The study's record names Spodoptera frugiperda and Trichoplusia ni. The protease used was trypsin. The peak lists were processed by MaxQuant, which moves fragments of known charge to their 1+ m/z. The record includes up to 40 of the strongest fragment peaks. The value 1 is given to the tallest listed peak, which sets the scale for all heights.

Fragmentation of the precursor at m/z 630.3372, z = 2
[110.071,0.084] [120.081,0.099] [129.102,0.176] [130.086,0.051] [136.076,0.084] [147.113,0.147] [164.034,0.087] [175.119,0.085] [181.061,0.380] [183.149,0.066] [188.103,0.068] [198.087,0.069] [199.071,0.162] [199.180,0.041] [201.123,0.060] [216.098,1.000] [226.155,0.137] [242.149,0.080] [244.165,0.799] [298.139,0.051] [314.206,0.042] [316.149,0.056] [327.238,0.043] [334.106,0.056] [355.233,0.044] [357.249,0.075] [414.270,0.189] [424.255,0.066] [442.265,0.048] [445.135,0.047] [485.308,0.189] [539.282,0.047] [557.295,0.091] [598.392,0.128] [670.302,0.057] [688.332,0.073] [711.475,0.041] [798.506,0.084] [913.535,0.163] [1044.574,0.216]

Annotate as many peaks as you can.
y1 at 147.113; y2 at 244.165; y3 at 357.249; y4 at 414.270; y5 at 485.308; y6 at 598.392; y7 at 711.475; y8 at 798.506; y9 at 913.535; y10 at 1044.574; b2 at 216.098; y1-H2O at 129.102; y1-NH3 at 130.086; y2-H2O at 226.155; b2-H2O at 198.087; b2-NH3 at 199.071; b4-NH3 at 445.135; a2 at 188.103; int SL at 201.123; int LAG at 242.149; int DSL-H2O at 298.139; int SLL at 314.206; int DSL at 316.149; int MDS at 334.106; int LLAG at 355.233

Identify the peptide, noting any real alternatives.
1. SQMDSLLAGLPK - 99%

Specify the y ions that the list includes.
y1, y2, y3, y4, y5, y6, y7, y8, y9 and y10.

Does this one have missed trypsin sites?
No site was missed.

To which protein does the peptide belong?
Nucleolar protein 58 (SFRICE_027151, A0A2H1X0C1, Spodoptera frugiperda), residues 122 to 133 (shared; other genes: 2).

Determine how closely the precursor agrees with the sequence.
Calc. m/z 630.3368, error +0.6 ppm.